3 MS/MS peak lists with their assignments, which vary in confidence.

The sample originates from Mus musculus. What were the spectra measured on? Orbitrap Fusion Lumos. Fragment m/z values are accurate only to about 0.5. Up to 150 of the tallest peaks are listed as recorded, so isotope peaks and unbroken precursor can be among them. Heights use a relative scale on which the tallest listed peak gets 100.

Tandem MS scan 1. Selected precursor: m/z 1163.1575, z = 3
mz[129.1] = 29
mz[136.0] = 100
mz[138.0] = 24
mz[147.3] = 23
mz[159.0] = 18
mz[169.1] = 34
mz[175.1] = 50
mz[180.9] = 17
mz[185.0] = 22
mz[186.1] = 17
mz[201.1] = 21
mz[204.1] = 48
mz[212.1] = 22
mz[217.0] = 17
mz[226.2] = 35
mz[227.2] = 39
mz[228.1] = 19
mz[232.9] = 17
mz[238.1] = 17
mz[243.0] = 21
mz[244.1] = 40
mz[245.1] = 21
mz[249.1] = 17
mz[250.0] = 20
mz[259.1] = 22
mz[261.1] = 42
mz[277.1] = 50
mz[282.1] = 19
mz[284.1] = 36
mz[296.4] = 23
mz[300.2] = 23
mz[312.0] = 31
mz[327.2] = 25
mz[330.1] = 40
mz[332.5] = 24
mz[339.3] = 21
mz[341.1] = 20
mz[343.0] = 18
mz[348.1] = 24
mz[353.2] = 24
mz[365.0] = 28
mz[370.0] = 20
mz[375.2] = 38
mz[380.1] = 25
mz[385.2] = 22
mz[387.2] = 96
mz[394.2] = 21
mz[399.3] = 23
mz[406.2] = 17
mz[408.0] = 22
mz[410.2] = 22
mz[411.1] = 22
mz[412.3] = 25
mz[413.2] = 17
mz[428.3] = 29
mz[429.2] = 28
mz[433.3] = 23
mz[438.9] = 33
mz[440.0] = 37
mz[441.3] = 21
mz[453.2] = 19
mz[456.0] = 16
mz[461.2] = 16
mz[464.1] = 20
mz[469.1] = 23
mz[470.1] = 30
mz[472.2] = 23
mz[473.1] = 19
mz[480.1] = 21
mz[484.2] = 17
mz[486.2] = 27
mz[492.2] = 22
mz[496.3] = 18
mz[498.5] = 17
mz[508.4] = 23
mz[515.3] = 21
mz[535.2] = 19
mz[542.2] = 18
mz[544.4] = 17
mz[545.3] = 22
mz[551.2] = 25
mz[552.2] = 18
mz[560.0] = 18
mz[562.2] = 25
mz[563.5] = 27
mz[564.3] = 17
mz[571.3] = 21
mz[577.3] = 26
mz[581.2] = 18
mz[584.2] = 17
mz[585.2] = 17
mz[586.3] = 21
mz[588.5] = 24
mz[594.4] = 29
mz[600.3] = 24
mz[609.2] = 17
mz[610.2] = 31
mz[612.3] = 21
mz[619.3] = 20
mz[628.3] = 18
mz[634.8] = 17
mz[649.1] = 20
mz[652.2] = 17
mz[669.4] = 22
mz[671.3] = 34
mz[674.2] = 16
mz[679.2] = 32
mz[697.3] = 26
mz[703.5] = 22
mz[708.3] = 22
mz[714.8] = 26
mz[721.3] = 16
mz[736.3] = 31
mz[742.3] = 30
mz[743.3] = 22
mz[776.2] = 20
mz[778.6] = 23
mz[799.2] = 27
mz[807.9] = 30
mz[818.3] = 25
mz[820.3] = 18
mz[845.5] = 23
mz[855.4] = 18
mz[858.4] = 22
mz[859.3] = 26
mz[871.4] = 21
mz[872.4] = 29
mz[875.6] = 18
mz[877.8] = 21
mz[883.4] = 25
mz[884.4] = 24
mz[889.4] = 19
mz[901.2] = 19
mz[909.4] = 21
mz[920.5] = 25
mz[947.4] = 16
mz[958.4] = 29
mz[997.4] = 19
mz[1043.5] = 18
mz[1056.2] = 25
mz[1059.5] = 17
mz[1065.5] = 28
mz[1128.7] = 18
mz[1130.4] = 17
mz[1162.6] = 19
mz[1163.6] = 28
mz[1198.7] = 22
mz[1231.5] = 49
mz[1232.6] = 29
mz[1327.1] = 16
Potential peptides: unassigned

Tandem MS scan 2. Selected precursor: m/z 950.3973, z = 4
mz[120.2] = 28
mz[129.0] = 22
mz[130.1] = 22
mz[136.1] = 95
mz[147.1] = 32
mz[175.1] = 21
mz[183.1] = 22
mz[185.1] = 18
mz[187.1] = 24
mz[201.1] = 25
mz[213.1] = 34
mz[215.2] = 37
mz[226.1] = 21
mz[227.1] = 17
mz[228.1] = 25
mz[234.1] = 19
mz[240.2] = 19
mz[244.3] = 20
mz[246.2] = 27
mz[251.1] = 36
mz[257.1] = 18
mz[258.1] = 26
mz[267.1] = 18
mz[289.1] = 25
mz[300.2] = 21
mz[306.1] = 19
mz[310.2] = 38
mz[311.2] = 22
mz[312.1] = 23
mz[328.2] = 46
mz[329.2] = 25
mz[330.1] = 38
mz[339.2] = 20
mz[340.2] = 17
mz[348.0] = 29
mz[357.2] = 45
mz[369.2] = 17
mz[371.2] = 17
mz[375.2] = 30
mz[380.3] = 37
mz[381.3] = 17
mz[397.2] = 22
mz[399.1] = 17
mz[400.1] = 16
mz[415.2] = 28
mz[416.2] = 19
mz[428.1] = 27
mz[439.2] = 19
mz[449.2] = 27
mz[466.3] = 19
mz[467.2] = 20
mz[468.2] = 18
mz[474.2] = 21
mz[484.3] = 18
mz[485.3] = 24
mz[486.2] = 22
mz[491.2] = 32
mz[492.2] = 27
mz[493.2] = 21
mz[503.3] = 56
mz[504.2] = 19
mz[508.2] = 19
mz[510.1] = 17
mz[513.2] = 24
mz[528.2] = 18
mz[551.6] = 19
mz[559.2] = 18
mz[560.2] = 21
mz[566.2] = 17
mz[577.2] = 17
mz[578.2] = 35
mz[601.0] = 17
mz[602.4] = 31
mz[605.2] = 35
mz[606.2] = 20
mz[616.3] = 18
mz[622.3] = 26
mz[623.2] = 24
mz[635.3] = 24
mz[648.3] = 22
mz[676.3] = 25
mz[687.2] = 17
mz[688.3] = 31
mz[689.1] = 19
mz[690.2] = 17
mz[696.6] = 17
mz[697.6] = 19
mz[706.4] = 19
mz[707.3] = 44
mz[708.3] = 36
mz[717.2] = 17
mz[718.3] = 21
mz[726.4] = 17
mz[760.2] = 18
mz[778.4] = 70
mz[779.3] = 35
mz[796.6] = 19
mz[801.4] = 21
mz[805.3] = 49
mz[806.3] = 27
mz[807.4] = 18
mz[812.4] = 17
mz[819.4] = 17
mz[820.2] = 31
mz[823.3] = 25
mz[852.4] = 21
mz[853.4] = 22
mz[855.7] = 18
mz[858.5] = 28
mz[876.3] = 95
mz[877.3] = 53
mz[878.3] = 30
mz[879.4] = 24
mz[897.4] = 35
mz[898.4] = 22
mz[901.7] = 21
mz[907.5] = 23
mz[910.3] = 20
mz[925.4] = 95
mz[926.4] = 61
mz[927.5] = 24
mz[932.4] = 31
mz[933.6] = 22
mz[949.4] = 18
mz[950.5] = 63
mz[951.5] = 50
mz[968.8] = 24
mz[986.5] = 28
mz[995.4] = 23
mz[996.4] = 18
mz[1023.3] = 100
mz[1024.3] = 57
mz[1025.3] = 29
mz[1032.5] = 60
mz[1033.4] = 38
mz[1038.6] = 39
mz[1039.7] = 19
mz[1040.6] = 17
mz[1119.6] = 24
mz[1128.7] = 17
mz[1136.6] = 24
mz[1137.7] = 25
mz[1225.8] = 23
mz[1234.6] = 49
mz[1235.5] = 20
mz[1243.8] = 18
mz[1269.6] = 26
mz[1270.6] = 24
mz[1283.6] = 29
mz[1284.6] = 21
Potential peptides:
- LHES[Phospho]EEAFIPDDSSQYRT[Phospho]PS[Phospho]PGEQQQVQEVK	0.65
- LHES[Phospho]EEAFIPDDSS[Phospho]QYRTPS[Phospho]PGEQQQVQEVK	0.10
- LHES[Phospho]EEAFIPDDS[Phospho]SQYRTPS[Phospho]PGEQQQVQEVK	0.10
- something else	0.15
Peak assignments (best match):
130.1  y1-NH3
136.1  Imm-Y
147.1  y1
246.2  y2
251.1  b2
375.2  y3
380.3  b3
449.2  b4-H3PO4
485.3  y4-H2O
503.3  y4
504.2  y4 iso1
578.2  b5-H3PO4
602.4  y5
676.3  b5
707.3  b6-H3PO4
778.4  b7-H3PO4
779.3  b7-H3PO4 iso1
805.3  b6
806.3  b6 iso1
819.4  b14^2
858.5  y7
876.3  b7
877.3  b7 iso1
925.4  b8-H3PO4
926.4  b8-H3PO4 iso1
986.5  y8
1023.3  b8
1024.3  b8 iso1
1032.5  y17-H3PO4^2
1038.6  b9-H3PO4
1039.7  b9-H3PO4 iso1
1234.6  y21-H3PO4^2
1269.6  y11
1270.6  y11 iso1
1283.6  y21^2

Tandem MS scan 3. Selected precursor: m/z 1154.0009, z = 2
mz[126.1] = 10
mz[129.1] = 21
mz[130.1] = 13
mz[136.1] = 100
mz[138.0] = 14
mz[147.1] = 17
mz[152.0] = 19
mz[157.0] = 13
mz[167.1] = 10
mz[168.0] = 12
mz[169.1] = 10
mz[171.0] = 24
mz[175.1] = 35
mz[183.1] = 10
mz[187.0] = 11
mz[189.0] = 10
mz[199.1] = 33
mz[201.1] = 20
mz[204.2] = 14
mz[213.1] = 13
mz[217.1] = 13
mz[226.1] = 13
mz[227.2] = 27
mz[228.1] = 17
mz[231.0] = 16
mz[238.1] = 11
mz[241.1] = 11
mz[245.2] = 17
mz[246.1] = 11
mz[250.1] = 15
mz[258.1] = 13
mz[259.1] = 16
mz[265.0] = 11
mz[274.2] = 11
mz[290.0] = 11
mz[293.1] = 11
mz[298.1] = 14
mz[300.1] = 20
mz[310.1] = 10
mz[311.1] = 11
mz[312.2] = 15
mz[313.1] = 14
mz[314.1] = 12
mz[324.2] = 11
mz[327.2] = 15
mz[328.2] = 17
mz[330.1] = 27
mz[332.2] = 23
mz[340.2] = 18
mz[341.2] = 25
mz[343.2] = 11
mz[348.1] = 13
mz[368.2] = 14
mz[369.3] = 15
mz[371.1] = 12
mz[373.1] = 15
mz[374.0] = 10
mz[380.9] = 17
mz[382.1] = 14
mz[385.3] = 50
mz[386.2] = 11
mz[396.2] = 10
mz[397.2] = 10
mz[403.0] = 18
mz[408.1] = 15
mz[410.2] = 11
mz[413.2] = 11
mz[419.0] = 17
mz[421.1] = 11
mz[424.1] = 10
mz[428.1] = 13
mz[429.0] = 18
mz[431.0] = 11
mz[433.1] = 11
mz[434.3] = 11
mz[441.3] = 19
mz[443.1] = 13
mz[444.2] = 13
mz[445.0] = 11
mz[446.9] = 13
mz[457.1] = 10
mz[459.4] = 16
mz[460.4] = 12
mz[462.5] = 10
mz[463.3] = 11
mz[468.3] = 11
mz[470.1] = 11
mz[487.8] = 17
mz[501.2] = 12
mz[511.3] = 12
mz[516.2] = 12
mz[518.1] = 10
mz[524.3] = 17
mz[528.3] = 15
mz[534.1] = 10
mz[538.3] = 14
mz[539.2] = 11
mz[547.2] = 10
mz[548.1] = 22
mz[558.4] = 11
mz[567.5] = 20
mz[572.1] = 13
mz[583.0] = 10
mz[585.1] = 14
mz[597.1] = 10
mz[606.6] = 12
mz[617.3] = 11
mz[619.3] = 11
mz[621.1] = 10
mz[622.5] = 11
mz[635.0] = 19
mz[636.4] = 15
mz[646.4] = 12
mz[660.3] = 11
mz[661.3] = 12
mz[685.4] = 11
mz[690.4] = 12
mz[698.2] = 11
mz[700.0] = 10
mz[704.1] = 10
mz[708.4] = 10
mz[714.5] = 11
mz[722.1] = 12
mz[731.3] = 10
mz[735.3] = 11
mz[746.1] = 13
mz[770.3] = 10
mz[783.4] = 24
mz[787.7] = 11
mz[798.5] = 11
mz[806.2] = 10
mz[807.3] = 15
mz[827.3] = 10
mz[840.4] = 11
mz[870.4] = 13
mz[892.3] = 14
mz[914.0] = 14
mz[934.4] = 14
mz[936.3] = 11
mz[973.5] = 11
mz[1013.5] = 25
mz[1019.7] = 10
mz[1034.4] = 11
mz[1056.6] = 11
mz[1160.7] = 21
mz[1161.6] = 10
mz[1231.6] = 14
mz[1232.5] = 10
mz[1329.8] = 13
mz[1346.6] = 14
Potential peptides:
- STEESLSEDAFTES[Phospho]ELSPIR	0.60
- STEESLSEDAFTESELS[Phospho]PIR	0.35
Peak assignments (best match):
171.0  b2-H2O
175.1  y1
189.0  b2
290.0  a3
300.1  b3-H2O
385.3  y3
386.2  y3 iso1
516.2  b5-H2O
534.1  b5
714.5  y6
783.4  y7-H3PO4
1013.5  y9-H3PO4
1160.7  y10-H3PO4
1161.6  y10-H3PO4 iso1
1231.6  y11-H3PO4
1232.5  y11-H3PO4 iso1
1346.6  y12-H3PO4